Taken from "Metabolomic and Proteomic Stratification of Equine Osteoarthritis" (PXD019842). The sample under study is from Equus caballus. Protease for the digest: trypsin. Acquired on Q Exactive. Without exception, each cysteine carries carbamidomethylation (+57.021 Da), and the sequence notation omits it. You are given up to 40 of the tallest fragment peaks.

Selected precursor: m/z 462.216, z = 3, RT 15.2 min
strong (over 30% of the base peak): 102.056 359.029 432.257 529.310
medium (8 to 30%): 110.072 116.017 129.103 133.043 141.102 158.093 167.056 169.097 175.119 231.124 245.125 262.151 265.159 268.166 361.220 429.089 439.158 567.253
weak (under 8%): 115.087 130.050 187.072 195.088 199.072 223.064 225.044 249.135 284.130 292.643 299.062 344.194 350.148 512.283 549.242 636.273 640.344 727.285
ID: KHGEDCEPAVSR
Confidence: confident, 99%
Matched intensity: 70%
Species: Equus caballus
Observed mass: 1383.626 Da
Explained peaks:
102.056: Imm-E
110.072: Imm-H
133.043: Imm-C(cam)
141.102: internal PA-CO
158.093: y1-NH3
169.097: internal PA
175.119: y1
187.072: internal GE
195.088: internal HG
245.125: y2-NH3
249.135: b2-NH3
262.151: y2
265.159: y5 2+
268.166: internal PAV
284.130: b5 2+
344.194: y3-NH3
361.220: y3
432.257: y4
439.158: internal HGED
512.283: y5-NH3
529.310: y5
549.242: b5-H2O
567.253: b5
640.344: y6-H2O
727.285: b6